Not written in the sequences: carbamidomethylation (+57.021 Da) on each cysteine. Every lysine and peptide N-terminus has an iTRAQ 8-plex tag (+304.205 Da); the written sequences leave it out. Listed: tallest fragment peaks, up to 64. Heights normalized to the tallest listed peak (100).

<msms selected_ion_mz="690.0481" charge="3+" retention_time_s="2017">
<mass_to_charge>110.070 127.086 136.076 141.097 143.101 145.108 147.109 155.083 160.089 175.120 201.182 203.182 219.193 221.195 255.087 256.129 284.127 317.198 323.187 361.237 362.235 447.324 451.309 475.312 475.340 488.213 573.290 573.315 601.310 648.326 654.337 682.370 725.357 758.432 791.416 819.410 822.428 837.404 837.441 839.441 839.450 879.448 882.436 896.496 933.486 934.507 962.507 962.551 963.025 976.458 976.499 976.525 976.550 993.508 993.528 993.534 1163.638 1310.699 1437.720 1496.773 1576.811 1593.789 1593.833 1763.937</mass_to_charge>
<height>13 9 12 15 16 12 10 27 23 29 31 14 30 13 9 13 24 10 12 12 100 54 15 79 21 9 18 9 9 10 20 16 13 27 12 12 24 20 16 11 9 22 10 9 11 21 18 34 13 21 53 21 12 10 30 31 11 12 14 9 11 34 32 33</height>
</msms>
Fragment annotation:
- 175.12: y1
- 839.45: y8
- 993.53: y10
- 1163.64: y12
- 1310.70: y13
- 1496.77: y15
- 1593.83: y16
- 362.24: b1
- 475.31: b2
- 758.43: b5
- 962.51: b7
- 654.34: y6-NH3
- 725.36: y7-NH3
- 822.43: y8-NH3
- 879.45: y9-NH3
- 976.50: y10-NH3
- 573.32: y12-H2O^2+
- 1576.81: y16-NH3
- 447.32: a2
- 127.09: int(PG-CO)
- 155.08: int(PG)
- 284.13: int(PGE)
- 488.21: int(PGEFG)
Candidate: GLPGEFGLPGPAGPRGER
Match confidence: good, 90%
Mods: only the fixed ones
Calculated monoisotopic mass: 2067.1168 Da
Error: +2.7 ppm
Neutral mass: 2067.122 Da
Order not fixed by the main ion series: G4-E5, P9-G10, P11-E17

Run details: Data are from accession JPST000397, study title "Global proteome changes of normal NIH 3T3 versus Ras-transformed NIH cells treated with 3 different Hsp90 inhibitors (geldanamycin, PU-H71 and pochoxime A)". Sample organism: Mus musculus. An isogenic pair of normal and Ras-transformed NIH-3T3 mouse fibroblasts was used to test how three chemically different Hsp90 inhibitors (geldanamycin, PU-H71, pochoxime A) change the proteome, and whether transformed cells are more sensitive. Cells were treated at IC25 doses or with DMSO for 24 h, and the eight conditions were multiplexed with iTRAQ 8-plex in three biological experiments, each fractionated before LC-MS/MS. Proteolytic enzyme: trypsin. MS instrument: TripleTOF 5600.